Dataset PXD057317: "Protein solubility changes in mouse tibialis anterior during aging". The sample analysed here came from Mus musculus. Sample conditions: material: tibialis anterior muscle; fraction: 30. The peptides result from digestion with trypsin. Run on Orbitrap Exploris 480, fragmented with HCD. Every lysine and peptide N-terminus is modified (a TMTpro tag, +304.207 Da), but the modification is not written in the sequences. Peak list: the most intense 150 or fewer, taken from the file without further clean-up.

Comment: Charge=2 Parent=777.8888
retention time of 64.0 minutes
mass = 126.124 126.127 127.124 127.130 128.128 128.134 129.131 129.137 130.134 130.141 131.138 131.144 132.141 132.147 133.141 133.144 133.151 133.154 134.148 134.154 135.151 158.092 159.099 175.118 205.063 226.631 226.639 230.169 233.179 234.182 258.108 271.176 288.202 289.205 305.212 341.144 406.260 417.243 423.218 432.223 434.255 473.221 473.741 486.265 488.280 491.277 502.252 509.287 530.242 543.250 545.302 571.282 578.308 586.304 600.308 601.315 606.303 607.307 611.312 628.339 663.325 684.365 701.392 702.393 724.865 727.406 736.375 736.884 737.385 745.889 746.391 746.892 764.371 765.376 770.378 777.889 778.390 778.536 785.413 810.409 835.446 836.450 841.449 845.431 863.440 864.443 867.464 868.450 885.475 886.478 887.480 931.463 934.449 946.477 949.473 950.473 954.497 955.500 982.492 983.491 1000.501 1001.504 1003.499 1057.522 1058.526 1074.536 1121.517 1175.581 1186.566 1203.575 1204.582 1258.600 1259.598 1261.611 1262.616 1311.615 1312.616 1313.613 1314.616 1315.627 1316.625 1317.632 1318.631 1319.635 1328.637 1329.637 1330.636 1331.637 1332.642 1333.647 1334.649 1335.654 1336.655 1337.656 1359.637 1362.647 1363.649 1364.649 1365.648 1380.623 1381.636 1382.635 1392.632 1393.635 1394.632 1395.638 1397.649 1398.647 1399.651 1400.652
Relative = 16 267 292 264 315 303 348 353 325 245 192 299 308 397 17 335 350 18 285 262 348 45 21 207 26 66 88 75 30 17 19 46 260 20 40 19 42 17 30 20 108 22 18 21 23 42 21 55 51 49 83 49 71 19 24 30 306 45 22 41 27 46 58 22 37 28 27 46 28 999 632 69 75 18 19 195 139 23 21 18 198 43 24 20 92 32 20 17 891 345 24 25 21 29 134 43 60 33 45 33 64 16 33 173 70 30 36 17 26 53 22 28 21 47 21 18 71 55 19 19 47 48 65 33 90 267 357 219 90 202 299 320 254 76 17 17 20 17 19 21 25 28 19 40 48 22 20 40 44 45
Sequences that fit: {"EQQTEM[+15.9949]EAIR": "uncertain"}
Measured neutral mass: 1553.763 Da
Labelled peaks:
reporter 126.12
reporter 126.13
reporter 127.12
reporter 127.13
reporter 128.13
reporter 128.13
reporter 129.13
reporter 129.14
reporter 130.13
reporter 130.14
reporter 131.14
reporter 131.14
reporter 132.14
reporter 132.15
reporter 133.14
reporter 133.14
reporter 133.15
reporter 133.15
reporter 134.15
reporter 134.15
reporter 135.15
y1-NH3+ 158.09
y1+ 175.12
y2-NH3+ 271.18
y2+ 288.20
y2+ M+1 289.21
cleaved tag 305.21
a1+ 406.26
b1+ 434.26
y4+ 488.28
parent-CH4SO++ 745.89
parent-CH4SO++ M+1 746.39
parent-CH4SO++ M+2 746.89
parent++ 777.89
parent++ M+1 778.39
b6-CH4SO+ 1003.50
y9-CH4SO+ 1057.52
y9-CH4SO+ M+1 1058.53
y9+ 1121.52
b8-CH4SO+ 1203.58
b8-CH4SO+ M+1 1204.58
b9-H2O+ 1362.65
b9-H2O+ M+1 1363.65
b9-H2O+ M+2 1364.65
b9-H2O+ M+3 1365.65